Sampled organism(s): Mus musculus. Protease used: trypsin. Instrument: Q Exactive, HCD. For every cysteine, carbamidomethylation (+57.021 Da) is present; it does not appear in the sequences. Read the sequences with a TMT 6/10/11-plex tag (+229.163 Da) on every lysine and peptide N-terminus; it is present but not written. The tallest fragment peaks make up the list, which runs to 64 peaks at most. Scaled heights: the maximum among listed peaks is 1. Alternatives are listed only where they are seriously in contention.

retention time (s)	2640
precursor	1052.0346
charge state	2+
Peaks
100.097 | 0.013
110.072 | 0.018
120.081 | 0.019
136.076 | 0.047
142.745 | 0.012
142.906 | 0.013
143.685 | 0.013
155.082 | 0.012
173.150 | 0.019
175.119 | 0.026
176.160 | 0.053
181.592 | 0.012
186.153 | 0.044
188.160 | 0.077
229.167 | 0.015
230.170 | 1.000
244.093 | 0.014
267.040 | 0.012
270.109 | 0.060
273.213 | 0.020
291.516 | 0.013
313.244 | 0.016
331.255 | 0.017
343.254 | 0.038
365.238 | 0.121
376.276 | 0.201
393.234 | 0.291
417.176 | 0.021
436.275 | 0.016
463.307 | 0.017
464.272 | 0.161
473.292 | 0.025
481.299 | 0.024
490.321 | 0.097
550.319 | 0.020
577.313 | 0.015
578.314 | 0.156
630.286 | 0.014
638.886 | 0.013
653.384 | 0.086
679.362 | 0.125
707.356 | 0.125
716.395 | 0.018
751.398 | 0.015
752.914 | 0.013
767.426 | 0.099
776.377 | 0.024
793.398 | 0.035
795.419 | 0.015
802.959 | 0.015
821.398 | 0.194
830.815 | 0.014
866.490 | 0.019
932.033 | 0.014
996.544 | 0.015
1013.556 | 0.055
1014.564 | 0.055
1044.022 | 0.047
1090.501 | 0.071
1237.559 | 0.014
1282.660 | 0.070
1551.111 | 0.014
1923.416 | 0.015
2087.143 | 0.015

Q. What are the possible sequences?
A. YANENPGDFVNYNK - 0.99

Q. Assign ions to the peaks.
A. 120.081 Imm-F | 136.076 Imm-Y | 155.082 int. PG | 230.170 intact tag | 244.093 int. NE | 270.109 int. PGD | 365.238 a_1 | 376.276 y_1 | 393.234 b_1 | 417.176 int. PGDF | 436.275 a_2 | 464.272 b_2 | 473.292 y_2-NH3 | 490.321 y_2 | 550.319 a_3 | 578.314 b_3 | 630.286 int. PGDFVN | 653.384 y_3 | 679.362 a_4 | 707.356 b_4 | 767.426 y_4 | 821.398 b_5 | 866.490 y_5 | 996.544 y_6-NH3 | 1013.556 y_6 | 1014.564 y_6 M+1 | 1090.501 b_8 | 1237.559 b_9 | 1282.660 y_9

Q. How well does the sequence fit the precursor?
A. The m/z calculates to 1052.0310, so the error is +3.4 ppm.

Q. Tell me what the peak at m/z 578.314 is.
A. m/z 578.314 is due to b_3, that is, the first 3 residues (YAN), charge 1+.

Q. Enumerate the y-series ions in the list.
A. y1, y2, y3, y4, y5, y6 and y9.

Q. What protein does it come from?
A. Inactive phospholipase C-like protein 2 (Plcl2, Q8K394), residues 657 to 670.